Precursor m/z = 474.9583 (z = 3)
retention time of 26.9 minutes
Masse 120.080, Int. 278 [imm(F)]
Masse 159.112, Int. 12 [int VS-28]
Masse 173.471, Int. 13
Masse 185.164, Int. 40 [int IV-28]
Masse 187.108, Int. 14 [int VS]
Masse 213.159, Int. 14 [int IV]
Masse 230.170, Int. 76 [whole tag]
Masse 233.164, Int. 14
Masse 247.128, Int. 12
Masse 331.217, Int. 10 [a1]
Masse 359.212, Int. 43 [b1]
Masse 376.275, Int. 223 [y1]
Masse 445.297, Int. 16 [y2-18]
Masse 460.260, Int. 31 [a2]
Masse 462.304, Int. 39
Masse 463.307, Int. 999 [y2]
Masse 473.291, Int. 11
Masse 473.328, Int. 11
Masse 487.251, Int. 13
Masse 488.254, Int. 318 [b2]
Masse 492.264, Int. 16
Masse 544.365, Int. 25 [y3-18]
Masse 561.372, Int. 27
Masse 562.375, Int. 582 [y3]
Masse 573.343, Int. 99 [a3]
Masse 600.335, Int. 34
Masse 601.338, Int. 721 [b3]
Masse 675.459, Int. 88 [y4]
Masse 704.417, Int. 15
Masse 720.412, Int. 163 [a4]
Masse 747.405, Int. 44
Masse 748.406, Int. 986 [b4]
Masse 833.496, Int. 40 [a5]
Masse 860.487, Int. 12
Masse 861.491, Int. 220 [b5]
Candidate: [TMT6plex]-EELFIVSK[TMT6plex], 99%
PTMs: a TMT 6/10/11-plex tag on the N-terminus and a TMT 6/10/11-plex tag on K8 | Monoisotopic mass: 1421.8536 Da | Bonds covered: 7 of 7 | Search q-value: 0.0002 | Taxon: Chaetomium thermophilum | Order taken from the database: none

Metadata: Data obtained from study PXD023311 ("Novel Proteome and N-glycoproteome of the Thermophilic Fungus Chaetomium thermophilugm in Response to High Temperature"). Taxonomy: Thermochaetoides thermophila. Experimental condition: strain: CGMCC 3.17990; material: mycelium; medium: CCM medium; time: 3 days growth; temperature: 30, 50 and 55 °C mixed in one TMT set; fraction: 3. Digestion enzyme: trypsin. Instrument and fragmentation method: Q Exactive Plus, HCD.